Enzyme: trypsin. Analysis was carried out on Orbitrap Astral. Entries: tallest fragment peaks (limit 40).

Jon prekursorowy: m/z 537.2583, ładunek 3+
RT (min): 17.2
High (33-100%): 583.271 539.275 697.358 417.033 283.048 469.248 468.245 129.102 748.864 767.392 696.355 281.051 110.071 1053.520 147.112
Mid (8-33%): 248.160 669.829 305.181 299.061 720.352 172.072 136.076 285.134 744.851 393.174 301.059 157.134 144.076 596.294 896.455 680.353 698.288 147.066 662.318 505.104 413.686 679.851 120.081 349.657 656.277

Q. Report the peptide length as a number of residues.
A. A total of 15 residues.

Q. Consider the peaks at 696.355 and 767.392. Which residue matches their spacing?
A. Here the gap is 71.037, a match for alanine (A) with its residue mass of 71.037.

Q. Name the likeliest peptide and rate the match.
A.
- NGTFHSAQALDYGTK [99%]

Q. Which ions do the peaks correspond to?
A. 147.11 is y1, 248.16 is y2, 305.18 is y3, 468.25 is y4, 583.27 is y5, 696.36 is y6, 767.39 is y7, 1053.52 is y10, 172.07 is b2, 129.10 is y1-H2O, 698.29 is b7-NH3, 144.08 is a2, 110.07 is imm. H, 120.08 is imm. F, 136.08 is imm. Y

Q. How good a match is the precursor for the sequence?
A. The computed m/z is 537.2584; the error is therefore -0.1 ppm.

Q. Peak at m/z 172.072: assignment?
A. The ion at m/z 172.072 is b2, corresponding to the first 2 residues (NG), charge 1+.